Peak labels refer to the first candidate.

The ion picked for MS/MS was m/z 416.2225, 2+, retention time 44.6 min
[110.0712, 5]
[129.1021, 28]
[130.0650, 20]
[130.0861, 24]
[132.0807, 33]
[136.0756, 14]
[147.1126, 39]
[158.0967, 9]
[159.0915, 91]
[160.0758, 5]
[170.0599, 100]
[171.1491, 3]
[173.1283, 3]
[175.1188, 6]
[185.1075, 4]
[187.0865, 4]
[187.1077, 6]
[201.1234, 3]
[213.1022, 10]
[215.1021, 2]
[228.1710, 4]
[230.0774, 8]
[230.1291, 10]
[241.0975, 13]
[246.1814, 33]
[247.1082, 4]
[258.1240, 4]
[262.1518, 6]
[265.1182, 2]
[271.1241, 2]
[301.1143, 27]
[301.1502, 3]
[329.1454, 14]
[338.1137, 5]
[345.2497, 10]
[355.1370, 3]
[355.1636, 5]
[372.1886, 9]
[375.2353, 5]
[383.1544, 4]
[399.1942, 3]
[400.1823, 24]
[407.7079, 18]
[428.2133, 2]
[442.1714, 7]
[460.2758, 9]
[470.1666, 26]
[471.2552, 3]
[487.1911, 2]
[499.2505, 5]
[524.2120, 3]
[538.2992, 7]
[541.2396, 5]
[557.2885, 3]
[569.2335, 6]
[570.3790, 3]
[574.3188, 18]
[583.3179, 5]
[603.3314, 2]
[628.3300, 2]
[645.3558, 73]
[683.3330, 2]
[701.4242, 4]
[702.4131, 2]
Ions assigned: y1 (147.1126); y2 (246.1814); y3 (345.2497); y4 (460.2758); y5 (574.3188); y6 (645.3558); b2 (258.1240); b4 (487.1911); y1-H2O (129.1021); y1-NH3 (130.0861); y2-H2O (228.1710); y5-NH3 (557.2885); y6-NH3 (628.3300); b3-NH3 (355.1370); b4-NH3 (470.1666); b5-NH3 (569.2335); a2 (230.1291); precursor-NH3^2+ (407.7079); internal-DV-CO (187.1077); internal-DV (215.1021); internal-ND (230.0774); internal-AND (301.1143); internal-NDV (329.1454); internal-ANDV (400.1823); internal-NDVV (428.2133); imm. W (159.0915)
ID: WANDVVK - 0.99
Modified residues: none
Monoisotopic mass: 830.4287 Da
Matched intensity: 60%
Backbone bonds with an ion: 6 of 6
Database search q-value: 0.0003
Residues whose order the peaks leave open: none

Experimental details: Protein cleavage by trypsin. The spectra come from Orbitrap Exploris 480, and fragmentation was by HCD.